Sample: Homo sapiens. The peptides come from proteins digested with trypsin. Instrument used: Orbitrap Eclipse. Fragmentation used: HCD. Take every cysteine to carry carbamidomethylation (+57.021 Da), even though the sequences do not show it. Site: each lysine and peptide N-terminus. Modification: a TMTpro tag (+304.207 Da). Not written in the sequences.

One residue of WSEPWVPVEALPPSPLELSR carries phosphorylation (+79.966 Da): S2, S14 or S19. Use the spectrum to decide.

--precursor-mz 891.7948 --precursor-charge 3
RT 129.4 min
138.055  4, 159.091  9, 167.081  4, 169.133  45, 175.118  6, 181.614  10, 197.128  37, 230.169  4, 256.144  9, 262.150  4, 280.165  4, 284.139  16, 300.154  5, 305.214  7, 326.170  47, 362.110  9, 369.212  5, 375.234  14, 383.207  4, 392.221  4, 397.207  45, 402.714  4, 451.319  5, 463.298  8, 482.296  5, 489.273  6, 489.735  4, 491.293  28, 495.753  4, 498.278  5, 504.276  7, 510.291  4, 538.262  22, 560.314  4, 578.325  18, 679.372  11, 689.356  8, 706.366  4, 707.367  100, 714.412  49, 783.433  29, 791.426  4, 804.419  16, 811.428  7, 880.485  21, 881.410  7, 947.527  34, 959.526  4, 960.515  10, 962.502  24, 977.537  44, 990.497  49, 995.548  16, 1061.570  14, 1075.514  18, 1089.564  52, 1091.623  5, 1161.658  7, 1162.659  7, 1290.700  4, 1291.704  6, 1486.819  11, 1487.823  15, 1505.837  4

Compatible with y3 at 375.234, y4 at 504.276 and y6 at 714.412: S14. Not compatible: S19. Looking at b3 at 707.367, b5 at 990.497 and b6 at 1089.564, the match is with S14, not with S2. site: S14 | peptide: WSEPWVPVEALPPS[Phospho]PLELSR.

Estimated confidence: 99%
Fragment ions: 159.091: immonium W; 169.133: internal VP-CO; 175.118: y1; 197.128: internal VP; 256.144: internal PW-CO; 262.150: y2; 284.139: internal PW; 300.154: internal VEA; 305.214: cleaved tag; 326.170: internal PVE; 362.110: internal PPS[Phospho]; 375.234: y3; 383.207: internal PWV; 392.221: y7-H3PO4++; 397.207: internal PVEA; 463.298: a1; 489.273: y9-H3PO4++; 489.735: y8++; 491.293: b1; 504.276: y4; 510.291: internal PVEAL; 538.262: y9++; 560.314: b2-H2O; 578.325: b2; 679.372: a3; 689.356: b3-H2O; 707.367: b3; 714.412: y6; 783.433: y7-H3PO4; 804.419: b4; 880.485: y8-H3PO4; 881.410: y7; 962.502: a5; 977.537: y9-H3PO4; 990.497: b5; 1061.570: a6; 1075.514: y9; 1089.564: b6; 1161.658: y11-H3PO4; 1162.659: y11-H3PO4 iso1; 1290.700: y12-H3PO4; 1291.704: y12-H3PO4 iso1; 1486.819: y14-H3PO4; 1487.823: y14-H3PO4 iso1